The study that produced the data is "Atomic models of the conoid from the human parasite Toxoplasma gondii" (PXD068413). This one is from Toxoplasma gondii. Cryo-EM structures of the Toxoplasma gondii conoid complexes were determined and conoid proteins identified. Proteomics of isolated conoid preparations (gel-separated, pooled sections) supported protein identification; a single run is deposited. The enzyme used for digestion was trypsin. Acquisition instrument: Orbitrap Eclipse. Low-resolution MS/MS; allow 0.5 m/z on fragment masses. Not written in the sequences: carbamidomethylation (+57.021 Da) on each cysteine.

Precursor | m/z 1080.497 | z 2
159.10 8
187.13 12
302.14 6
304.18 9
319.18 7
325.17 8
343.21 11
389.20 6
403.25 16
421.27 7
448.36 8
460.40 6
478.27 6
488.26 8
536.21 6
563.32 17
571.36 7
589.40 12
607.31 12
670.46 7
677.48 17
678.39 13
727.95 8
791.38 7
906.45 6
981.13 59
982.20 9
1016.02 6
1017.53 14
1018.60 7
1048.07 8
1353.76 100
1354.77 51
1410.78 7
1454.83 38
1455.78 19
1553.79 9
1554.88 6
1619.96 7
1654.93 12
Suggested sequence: SVVGYTVTPCDM(ox)ASIDETAK
Match confidence: 0.99
Other contenders: none found
Modified residues: oxidation on M12
Molecular formula: C90H146N22O35S2
Matched intensity: 76%
Species: Toxoplasma gondii
Order taken from the database: S1-V2, V3-G4, P9-D11, M12-I15, T18-K20
Interpreted peaks: [(1353.76, "y12+"), (981.13, "y9+"), (1354.77, "y12+ 13C"), (1454.83, "y13+"), (1455.78, "y13+ 13C"), (563.32, "y5+"), (677.48, "y12++"), (1654.93, "y15+"), (187.13, "b2+"), (607.31, "b6+"), (589.40, "b6-H2O+"), (343.21, "b4+"), (1553.79, "y14+"), (982.20, "y9+ 13C"), (159.10, "a2+"), (448.36, "y4+"), (325.17, "b4-H2O+"), (727.95, "y13++"), (488.26, "b5-H2O+"), (319.18, "y3+"), (1554.88, "y14+ 13C"), (478.27, "a5+"), (302.14, "y3-NH3+")]